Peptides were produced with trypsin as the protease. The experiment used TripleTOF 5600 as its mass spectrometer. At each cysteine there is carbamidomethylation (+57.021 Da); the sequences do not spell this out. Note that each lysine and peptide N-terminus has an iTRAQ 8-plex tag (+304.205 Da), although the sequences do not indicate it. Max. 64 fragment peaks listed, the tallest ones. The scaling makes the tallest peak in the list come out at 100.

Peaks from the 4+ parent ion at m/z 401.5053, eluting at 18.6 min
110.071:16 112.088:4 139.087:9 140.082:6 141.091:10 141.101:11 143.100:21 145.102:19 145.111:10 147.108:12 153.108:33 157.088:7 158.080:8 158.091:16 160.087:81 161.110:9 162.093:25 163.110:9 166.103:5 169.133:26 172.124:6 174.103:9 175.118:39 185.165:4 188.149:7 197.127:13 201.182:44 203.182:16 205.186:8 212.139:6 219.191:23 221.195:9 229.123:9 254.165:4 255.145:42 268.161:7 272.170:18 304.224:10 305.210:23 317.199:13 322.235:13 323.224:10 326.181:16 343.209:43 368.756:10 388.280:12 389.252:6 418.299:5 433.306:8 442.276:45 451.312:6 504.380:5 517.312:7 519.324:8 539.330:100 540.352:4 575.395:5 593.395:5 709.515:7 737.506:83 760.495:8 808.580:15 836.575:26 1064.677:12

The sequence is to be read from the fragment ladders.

Converting the precursor at m/z 401.5053 (4+) to neutral mass gives 1601.992 Da.

y ions: C-terminus first, starting mass water plus a proton (19.018):
y1 175.118: +156.100 = R
y2 272.170: +97.052 = P
y3 343.209: +71.039 = A
y4 442.276: +99.067 = V
y5 539.330: +97.054 = P
Step from the last y ion to MH+: 1063.67 = residues not identified by this step

The b series goes from the N-terminus, and its starting value is a proton (1.007):
b1 737.506: +736.499 = K(+304.21) with the terminal +304.21
b2 836.575: +99.069 = V
b4 1064.677: +228.102 = a gap that fits D + L/I, or E + V, or M + P, or N + N (order open)

From these steps alone: KV[228.102 Da]PVAPR.

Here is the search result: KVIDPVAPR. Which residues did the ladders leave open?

- ID: calculated 228.111, observed 228.102
Its calculated mass is 1602.008 Da, and the precursor gives 1601.992.

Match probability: 0.99
Fragment ions: 539.33 -> y5 | 737.51 -> b1 | 442.28 -> y4 | 343.21 -> y3 | 255.15 -> y2-NH3 | 175.12 -> y1 | 836.58 -> b2 | 169.13 -> PV-CO internal | 305.21 -> whole tag | 272.17 -> y2 | 326.18 -> y3-NH3 | 158.09 -> y1-NH3 | 808.58 -> a2 | 197.13 -> PV internal | 1064.68 -> b4 | 709.52 -> a1 | 112.09 -> immonium R-NH3